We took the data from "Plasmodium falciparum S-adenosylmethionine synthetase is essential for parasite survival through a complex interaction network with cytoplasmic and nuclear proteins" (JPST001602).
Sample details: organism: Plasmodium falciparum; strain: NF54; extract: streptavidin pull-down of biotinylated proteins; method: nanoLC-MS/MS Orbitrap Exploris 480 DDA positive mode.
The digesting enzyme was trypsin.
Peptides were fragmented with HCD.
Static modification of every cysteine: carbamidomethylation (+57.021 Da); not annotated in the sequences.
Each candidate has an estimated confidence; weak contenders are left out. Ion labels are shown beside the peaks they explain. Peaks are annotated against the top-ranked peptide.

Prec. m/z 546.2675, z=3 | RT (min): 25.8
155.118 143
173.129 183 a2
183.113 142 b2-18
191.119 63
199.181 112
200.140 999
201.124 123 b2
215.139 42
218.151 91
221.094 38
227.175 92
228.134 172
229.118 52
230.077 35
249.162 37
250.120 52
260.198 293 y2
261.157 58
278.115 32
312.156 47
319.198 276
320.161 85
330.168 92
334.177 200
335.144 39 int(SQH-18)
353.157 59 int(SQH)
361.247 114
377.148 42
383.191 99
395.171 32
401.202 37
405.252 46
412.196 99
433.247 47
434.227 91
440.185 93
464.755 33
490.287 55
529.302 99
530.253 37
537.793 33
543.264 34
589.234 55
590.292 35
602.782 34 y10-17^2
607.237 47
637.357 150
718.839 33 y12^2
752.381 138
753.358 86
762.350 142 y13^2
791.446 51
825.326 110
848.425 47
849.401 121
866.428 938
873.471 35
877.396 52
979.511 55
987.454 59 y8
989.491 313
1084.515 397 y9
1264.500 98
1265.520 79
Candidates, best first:
1. ISSQHPGFMNYDIK (90%)
Share of listed intensity explained: 20%
Bond coverage: 5 of 13